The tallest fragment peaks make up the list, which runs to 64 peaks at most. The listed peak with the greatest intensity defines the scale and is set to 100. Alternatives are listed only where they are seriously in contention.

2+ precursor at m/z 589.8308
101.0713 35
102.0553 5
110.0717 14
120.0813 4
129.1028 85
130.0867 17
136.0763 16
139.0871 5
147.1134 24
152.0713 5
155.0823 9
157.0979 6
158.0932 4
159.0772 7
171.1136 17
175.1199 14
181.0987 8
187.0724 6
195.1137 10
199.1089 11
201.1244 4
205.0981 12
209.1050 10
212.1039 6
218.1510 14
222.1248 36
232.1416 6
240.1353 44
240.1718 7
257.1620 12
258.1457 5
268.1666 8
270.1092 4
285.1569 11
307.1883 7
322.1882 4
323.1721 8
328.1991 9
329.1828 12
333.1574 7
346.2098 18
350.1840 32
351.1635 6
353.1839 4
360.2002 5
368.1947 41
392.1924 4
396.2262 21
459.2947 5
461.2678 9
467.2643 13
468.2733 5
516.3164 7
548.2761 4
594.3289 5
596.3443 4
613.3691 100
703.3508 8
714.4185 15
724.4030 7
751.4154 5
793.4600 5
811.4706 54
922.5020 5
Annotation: 101.0713 -> imm(Q) | 129.1028 -> y1-H2O | 130.0867 -> y1-NH3 | 147.1134 -> y1 | 155.0823 -> internal-PG | 171.1136 -> internal-GI | 181.0987 -> internal-PT-H2O | 199.1089 -> internal-PT | 201.1244 -> y2-NH3 | 218.1510 -> y2 | 222.1248 -> b2-H2O | 240.1353 -> b2 | 257.1620 -> internal-KQ | 268.1666 -> internal-PGI | 307.1883 -> y6^2 | 323.1721 -> b6-H2O^2 | 328.1991 -> y3-H2O | 329.1828 -> y3-NH3 | 346.2098 -> y3 | 350.1840 -> b3-H2O | 353.1839 -> internal-PTPG | 368.1947 -> b3 | 396.2262 -> internal-PGIQ | 459.2947 -> y4 | 461.2678 -> y9-H2O^2 | 467.2643 -> internal-PGIQA | 516.3164 -> y5 | 594.3289 -> internal-PTPGIQ | 596.3443 -> y6-NH3 | 613.3691 -> y6 | 703.3508 -> b7-NH3 | 714.4185 -> y7 | 793.4600 -> y8-H2O | 811.4706 -> y8 | 922.5020 -> y9-NH3
Possible identities:
* [-17.0265]-QKQPTPGIQAK: 0.99
Chemical formula: C52H87N15O16; Calculated mass: 1177.6455 Da; Cleavages seen: 9 of 10; Precursor neutral mass: 1177.647 Da

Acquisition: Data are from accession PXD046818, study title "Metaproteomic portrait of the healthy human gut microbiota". The sample: organism: human gut metagenome; material: feces; clinical group: healthy. Peptides were produced with trypsin as the protease. Fragment spectra were generated by HCD and measured on orbitrap.